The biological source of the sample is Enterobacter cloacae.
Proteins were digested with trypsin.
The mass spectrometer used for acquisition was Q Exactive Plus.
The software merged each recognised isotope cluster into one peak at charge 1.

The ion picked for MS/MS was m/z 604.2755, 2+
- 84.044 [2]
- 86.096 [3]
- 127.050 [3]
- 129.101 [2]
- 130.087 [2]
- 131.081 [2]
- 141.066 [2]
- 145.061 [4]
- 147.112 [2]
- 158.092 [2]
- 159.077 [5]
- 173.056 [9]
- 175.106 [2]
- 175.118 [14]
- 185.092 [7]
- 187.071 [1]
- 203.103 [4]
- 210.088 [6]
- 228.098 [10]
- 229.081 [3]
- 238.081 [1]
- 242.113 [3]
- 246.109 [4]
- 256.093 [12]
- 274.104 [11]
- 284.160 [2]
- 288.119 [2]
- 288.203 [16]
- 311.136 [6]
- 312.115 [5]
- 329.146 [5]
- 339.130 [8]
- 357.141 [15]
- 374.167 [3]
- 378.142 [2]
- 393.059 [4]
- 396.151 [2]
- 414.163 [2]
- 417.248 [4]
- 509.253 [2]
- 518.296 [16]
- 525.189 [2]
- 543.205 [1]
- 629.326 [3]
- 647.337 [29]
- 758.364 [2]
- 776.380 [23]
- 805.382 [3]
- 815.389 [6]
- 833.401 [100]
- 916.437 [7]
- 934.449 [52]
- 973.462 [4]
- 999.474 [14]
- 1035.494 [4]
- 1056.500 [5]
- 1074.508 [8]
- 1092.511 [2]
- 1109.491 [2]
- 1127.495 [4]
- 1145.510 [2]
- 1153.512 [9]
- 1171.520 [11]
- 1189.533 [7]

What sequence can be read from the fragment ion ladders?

The precursor ion (m/z 604.2755, charge 2+) has a neutral mass of 1206.536 Da.

y series (read from the C-terminus; start 19.018, water plus a proton):
y1 175.118: +156.100 = R
y2 288.203: +113.085 = L/I
y3 417.248: +129.045 = E
y4 518.296: +101.048 = T
y5 647.337: +129.041 = E
y6 776.380: +129.043 = E
y7 833.401: +57.021 = G
y8 934.449: +101.048 = T
y9 1035.494: +101.045 = T
y10 1092.511: +57.017 = G
From the last y ion to the intact peptide (MH+): 115.03 = tentatively D

b ions: N-terminus first, starting mass one proton (1.007):
b2 173.056: +172.049 = a gap (could be D + G, in either order)
b3 274.104: +101.048 = T

These steps get as far as [115.03 Da]GTTGEETELR, leaving the gaps open. I and L are not distinguished.

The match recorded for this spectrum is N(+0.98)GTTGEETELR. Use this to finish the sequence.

The gap of 115.03 is N(+0.98), calculated 115.027.
Calculated mass 1206.536 Da; observed 1206.536 Da.

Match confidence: 0.99
Peak identities: 84.044 = imm. E-H2O, 86.096 = imm. L/I, 131.081 = internal GT-CO, 141.066 = internal GT-H2O, 145.061 = a2, 158.092 = y1-NH3, 159.077 = internal GT, 173.056 = b2, 175.106 = internal TT-CO, 175.118 = y1, 185.092 = internal TT-H2O, 187.071 = internal GE, 203.103 = internal TT, 246.109 = a3, 256.093 = b3-H2O, 274.104 = b3, 288.119 = internal TGE, 288.203 = y2, 357.141 = b4-H2O, 414.163 = b5-H2O, 417.248 = y3, 518.296 = y4, 543.205 = b6-H2O, 629.326 = y5-H2O, 647.337 = y5, 758.364 = y6-H2O, 776.380 = y6, 815.389 = y7-H2O, 833.401 = y7, 916.437 = y8-H2O, 934.449 = y8, 1035.494 = y9, 1074.508 = y10-H2O, 1092.511 = y10